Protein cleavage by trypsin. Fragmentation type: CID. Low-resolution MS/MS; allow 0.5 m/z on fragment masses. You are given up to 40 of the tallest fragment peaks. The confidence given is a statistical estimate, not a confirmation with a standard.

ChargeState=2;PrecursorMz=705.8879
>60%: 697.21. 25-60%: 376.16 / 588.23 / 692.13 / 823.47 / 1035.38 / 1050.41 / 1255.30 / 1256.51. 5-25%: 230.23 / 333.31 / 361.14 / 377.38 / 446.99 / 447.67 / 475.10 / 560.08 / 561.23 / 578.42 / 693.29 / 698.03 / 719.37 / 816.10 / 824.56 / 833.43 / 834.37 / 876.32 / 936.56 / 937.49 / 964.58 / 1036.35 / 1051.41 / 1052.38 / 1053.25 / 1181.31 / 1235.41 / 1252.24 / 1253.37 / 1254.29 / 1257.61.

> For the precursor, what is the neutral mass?
1409.761 Da, which is the difference m/z − 1.00728 multiplied by 2.

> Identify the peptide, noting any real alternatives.
[TMT6plex]-MNLMNMAK[TMT6plex]
Assignment confidence: firm, 99%
Next best: none found

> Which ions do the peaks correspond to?
a1 (333.31) | b1 (361.14) | y1 (376.16) | y2 or a2 (446.99) | b2 (475.10) | a3 or y3-H2O (560.08) | y3 (578.42) | b3 (588.23) | y4 (692.13) | y4 M+1 (693.29) | precursor-H2O++ (697.21) | b4 (719.37) | y5 (823.47) | y5 M+1 (824.56) | b5 (833.43) | b5 M+1 (834.37) | y6 (936.56) | y6 M+1 (937.49) | b6 (964.58) | b7 (1035.38) | b7 M+1 (1036.35) | y7 (1050.41) | y7 M+1 (1051.41)

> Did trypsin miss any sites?
The peptide contains none.

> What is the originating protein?
Protein RUFY3 (RUFY3, Q7L099, Homo sapiens), residues 70 to 77 (not unique: other genes encoding it, 2).

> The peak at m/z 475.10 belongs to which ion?
The annotation at m/z 475.10 is b2, which stands for the first 2 residues (MN), charge 1+.